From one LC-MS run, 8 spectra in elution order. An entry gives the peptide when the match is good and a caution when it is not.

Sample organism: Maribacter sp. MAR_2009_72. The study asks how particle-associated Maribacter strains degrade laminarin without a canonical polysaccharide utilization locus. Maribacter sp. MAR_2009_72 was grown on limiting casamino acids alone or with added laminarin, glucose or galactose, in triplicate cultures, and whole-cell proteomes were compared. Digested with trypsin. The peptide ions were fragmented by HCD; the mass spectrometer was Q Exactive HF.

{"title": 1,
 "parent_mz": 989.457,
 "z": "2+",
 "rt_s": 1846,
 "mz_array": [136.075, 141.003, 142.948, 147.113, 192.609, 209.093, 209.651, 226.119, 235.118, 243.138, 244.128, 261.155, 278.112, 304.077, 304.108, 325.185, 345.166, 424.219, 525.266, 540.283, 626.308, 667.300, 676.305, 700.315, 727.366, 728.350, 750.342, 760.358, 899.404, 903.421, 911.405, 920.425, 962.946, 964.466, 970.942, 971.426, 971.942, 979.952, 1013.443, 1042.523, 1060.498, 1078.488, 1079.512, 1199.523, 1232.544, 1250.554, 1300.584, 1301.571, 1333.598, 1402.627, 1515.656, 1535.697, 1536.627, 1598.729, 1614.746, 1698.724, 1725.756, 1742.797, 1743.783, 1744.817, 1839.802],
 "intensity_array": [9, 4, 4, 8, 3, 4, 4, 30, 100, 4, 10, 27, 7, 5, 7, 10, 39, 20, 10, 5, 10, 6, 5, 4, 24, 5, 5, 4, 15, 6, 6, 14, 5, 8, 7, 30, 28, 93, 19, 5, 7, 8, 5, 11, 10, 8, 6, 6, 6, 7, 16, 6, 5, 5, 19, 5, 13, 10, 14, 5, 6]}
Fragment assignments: b2 235.118; precursor-H2O++ 979.952; b3-H2O 345.166; internal PQ 226.119; y2 261.155; y6 727.366; y3 424.219; y14 1614.746; y9 1013.443; y13 1515.656; y8 899.404; y16++ 920.425; y15-NH3 1725.756; y10 1199.523; y2-NH3 244.128; internal PQV 325.185; y15 1742.797; y5 626.308; b11-H2O 1232.544; y4 525.266; imm(Y) 136.075; b9 1078.488; y1 147.113; b8 964.466; b11 1250.554; internal YN 278.112; b9-H2O 1060.498; b14-H2O 1535.697; b12-H2O++ 667.300; b12-H2O 1333.598; y11 1300.584; b15-H2O 1698.724; b12++ 676.305
Proposed peptides:
1. HPQVNTTWNGDTTTYNK as its M+1 isotope (99%)

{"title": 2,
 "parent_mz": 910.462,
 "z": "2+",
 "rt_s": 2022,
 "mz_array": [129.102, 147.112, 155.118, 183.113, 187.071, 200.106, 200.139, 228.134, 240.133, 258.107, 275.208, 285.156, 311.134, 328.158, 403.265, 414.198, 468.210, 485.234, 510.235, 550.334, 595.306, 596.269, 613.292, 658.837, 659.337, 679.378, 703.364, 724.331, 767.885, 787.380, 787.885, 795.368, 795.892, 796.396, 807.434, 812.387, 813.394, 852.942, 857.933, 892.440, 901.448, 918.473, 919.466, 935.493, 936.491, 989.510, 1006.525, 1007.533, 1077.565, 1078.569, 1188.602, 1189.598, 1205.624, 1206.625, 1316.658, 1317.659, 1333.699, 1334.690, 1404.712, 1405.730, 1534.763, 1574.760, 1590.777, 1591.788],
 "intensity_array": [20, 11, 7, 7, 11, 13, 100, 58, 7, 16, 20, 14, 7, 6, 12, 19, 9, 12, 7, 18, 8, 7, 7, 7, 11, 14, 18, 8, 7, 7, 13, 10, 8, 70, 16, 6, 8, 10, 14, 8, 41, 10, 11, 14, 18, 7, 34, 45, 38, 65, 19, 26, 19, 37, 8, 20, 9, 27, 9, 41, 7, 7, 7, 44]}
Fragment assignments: a2 200.139; y14++ M+1 796.396; y9 M+1 1078.569; b2 228.134; y8 M+1 1007.533; y14 M+1 1591.788; y9 1077.565; y10 M+1 1206.625; y8 1006.525; y10-NH3 M+1 1189.598; y2 275.208; y1-H2O 129.102; y11-NH3 M+1 1317.659; y10 1205.624; y10-NH3 1188.602; b4 414.198; y4 550.334; y7 M+1 936.491; internal QE 258.107; y6 807.434; y5 679.378; y7 935.493; b3 285.156; y14-NH3++ M+1 787.885; y3 403.265; b5 485.234; y1 147.112; internal GE 187.071; y11-NH3++ M+1 659.337; b8-NH3 795.368; y7-NH3 918.473; y12 1404.712; b5-NH3 468.210; y11-NH3 1316.658; b8 M+1 813.394; y14++ 795.892; b7-NH3 724.331; y14-NH3++ 787.380; b6-NH3 596.269; y14 1590.777; y11-NH3++ 658.837; y8-NH3 989.510; b6 613.292; internal AQQ 328.158; b8 812.387
Proposed peptides:
1. NIGEAQQAAQQEFQKK as its M+2 isotope (99%)

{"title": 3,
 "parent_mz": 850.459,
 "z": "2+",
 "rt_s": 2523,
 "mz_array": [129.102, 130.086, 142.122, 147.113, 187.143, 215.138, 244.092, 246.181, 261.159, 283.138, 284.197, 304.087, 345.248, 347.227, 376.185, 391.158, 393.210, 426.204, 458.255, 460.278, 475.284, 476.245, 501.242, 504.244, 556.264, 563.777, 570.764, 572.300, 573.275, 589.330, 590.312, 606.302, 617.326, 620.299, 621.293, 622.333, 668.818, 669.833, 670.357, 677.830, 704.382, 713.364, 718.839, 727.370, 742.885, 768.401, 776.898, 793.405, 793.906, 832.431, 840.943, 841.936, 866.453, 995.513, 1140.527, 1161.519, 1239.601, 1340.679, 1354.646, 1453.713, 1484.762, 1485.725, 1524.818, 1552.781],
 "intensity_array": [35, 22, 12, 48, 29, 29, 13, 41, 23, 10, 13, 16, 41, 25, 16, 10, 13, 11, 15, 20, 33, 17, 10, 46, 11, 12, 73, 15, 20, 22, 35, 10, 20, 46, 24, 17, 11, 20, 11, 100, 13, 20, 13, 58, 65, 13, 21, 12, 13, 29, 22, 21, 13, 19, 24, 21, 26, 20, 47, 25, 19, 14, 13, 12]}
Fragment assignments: b11++ 677.830; y12++ 742.885; b12++ 727.370; y1 147.113; b11 1354.646; y2 246.181; y3 345.248; y1-H2O 129.102; b2 215.138; a2 187.143; b12 1453.713; y1-NH3 130.086; precursor-H2O++ 840.943; b13++ 776.898; y4 460.278; y12 1484.762; b8 995.513; b12-NH3++ 718.839; y13++ M+1 793.906; a3 284.197; b13-NH3++ 768.401; b7 866.453; y13++ 793.405; b13 1552.781; b9++ 563.777; b11-H2O++ 668.818
Proposed peptides:
1. ITPFNRHEMLDVVK as its M+1 isotope (99%)

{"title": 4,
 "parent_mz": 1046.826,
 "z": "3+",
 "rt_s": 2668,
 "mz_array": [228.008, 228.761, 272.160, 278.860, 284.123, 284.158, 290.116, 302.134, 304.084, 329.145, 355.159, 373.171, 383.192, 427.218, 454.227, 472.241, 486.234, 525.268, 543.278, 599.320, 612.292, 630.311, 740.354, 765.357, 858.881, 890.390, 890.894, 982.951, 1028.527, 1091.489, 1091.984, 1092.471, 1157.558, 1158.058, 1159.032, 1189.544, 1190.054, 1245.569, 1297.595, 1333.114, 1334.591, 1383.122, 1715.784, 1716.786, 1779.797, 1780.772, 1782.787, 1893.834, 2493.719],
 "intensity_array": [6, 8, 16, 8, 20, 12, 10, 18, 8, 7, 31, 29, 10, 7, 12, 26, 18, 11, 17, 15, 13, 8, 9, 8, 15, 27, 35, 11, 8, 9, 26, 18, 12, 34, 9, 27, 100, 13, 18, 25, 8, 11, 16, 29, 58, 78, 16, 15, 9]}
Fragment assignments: y22++ 1190.054; y16 1780.772; y16++ 890.894; b4-H2O 355.159; b4 373.171; y20++ 1091.984; b5 472.241; y25++ 1333.114; b3-H2O 284.123; y24++ 1297.595; b3 302.134; b6 543.278; internal TAV 272.160; y17 1893.834; internal PVSMAL 599.320; b7-H2O 612.292; y23-NH3++ 1245.569; b5-H2O 454.227; b6-H2O 525.268; y18++ 982.951; internal SMA 290.116; b8-H2O 740.354; b7 630.311
Proposed peptides:
1. AETAVASQPVSMALPSGEEGTEEVKN(deam)SNM(ox)R as its M+2 isotope (55%)
2. AETAVASQPVSMALPSGEEGTEEVKNSN(deam)M(ox)R as its M+2 isotope (30%)

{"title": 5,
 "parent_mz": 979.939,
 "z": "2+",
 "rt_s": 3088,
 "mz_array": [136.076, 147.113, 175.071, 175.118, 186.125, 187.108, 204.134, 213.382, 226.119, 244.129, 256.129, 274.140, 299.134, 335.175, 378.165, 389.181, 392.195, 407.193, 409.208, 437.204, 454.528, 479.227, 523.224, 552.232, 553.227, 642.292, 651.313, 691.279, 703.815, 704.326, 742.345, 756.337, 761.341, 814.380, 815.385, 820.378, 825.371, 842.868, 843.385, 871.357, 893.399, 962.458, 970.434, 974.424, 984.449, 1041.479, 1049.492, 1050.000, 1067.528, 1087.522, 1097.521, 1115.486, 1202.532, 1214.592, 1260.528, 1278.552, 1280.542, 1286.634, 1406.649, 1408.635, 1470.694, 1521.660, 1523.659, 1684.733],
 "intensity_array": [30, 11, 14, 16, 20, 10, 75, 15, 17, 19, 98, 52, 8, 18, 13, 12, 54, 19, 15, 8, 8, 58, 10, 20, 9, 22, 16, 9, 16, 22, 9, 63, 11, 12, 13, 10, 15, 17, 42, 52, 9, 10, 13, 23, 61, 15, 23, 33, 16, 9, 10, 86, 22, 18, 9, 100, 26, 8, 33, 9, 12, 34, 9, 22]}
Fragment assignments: y11 1278.552; b3-H2O 256.129; y10 1115.486; y2 204.134; y7 756.337; y9 984.449; y5 479.227; y4 392.195; b3 274.140; y8 871.357; b7 843.385; y13 1521.660; y12 1406.649; imm(Y) 136.076; b8 974.424; y14 1684.733; y6 642.292; b10 1202.532; y2-H2O 186.125; b5 552.232; internal YDK 407.193; internal DK 244.129; y3 335.175; y14++ 842.868; y12++ 703.815; a4 409.208; b7-H2O 825.371; b2 175.071; internal VYD 378.165; precursor-H2O++ 970.434; y1 147.113; y13++ 761.341; y2-NH3 187.108; internal YMLD 523.224; b9 1087.522; y11-H2O 1260.528; b4 437.204
Proposed peptides:
1. SSVYDKYMLDNYSGMGK as its M+1 isotope (99%)

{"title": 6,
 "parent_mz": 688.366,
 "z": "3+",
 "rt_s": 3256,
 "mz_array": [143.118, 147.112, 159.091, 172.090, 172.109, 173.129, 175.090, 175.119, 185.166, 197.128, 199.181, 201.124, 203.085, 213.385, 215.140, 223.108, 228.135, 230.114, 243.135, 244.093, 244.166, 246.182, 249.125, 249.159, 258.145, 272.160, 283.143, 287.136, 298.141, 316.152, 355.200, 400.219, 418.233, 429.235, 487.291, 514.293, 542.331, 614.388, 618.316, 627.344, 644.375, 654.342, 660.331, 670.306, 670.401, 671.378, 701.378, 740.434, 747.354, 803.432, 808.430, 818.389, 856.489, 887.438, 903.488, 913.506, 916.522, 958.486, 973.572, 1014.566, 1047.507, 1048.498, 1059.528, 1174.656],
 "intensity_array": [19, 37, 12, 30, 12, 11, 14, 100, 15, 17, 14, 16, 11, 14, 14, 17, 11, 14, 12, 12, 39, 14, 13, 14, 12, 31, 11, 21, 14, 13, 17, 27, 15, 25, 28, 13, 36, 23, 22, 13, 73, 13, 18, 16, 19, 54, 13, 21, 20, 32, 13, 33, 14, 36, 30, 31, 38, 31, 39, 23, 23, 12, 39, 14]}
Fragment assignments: b8 916.522; y1 147.112; y8 818.389; b7 803.432; b18++ 958.486; y4-H2O 400.219; y10 1047.507; y6 618.316; b5-H2O++ 287.136; y7 747.354; a2 223.108; y4 418.233; y2-H2O 258.145
Proposed peptides:
1. SYDKPVLIVTQAEAEAAEK as its M+1 isotope (90%)

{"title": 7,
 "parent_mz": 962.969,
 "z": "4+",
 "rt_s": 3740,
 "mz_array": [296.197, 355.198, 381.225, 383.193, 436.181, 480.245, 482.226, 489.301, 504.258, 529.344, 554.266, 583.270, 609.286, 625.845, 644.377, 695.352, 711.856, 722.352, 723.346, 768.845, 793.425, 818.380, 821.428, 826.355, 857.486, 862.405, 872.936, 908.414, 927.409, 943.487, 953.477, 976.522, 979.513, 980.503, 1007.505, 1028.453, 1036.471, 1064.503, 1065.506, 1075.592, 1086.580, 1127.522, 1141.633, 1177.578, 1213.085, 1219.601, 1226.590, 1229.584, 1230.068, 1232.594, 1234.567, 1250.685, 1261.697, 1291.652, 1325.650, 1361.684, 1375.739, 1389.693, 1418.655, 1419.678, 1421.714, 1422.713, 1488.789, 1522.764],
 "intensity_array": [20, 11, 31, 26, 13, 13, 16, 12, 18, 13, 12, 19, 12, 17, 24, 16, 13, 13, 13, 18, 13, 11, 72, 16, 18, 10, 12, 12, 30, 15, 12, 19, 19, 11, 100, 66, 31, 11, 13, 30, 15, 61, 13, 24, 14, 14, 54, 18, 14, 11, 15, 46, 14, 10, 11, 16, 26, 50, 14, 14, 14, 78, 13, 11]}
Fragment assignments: b9 1007.505; y13 1422.713; b8 821.428; y9 1028.453; y10 1127.522; y11 1226.590; b13 1389.693; y8 927.409; internal PN(deam)GL 383.193; internal PVV 296.197; y5 583.270; a9 979.513; y23++ 1229.584; b9++ 504.258; y4 482.226; b13++ 695.352; y7 826.355; b23++ 1213.085; b11 1219.601; y13++ 711.856; b7 722.352; internal PN(deam)GLP 480.245; internal PGPDIE 609.286; b5 554.266; y12 1325.650
Proposed peptides:
1. GRPNEPAVWPN(deam)GLPGPDIENGQQPVVVTTNETGYDK as its M+2 isotope (90%)

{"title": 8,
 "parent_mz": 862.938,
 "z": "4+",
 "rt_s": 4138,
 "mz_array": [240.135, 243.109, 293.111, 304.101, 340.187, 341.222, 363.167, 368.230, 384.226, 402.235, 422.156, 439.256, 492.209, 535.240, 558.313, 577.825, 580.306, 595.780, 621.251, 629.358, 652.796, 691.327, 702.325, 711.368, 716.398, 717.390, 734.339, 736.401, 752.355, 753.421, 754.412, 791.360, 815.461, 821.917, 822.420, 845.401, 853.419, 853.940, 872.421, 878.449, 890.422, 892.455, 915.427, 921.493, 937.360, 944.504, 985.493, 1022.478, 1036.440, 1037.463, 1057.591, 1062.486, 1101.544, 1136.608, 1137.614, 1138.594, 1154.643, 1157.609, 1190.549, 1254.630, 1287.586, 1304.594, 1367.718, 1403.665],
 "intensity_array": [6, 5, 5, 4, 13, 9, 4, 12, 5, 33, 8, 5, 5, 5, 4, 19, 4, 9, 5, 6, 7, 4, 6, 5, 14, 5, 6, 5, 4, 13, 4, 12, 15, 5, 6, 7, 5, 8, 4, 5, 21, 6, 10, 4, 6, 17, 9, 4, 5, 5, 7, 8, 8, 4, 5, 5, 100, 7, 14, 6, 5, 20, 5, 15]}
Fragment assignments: y11 1154.643; y4 402.235; b8 890.422; y11++ 577.825; y9 944.504; y8 815.461; y7 716.398; internal PLE 340.187; internal PAAK 368.230; b7 791.360; internal YEE 422.156; y10 1057.591; internal PAA 240.135; b6 734.339; y6 629.358; internal QN 243.109; internal YE 293.111; b5 621.251; internal VPLE 439.256; b4 492.209; y11-NH3 1137.614; internal YEEL 535.240; y4-H2O 384.226; internal PAAKPN(deam) 580.306; b3 363.167; b8-H2O 872.421
Proposed peptides:
1. AQYEELGVPAAKPN(deam)GDYFQNVPLEVSNLPTGK as its M+2 isotope (50%)
2. AQYEELGVPAAKPNGDYFQNVPLEVSNLPTGK as its M+3 isotope (30%)
3. AQYEELGVPAAKPNGDYFQN(deam)VPLEVSNLPTGK as its M+2 isotope (5%)
The 1 Da shift has two readings: isotope or deamidation.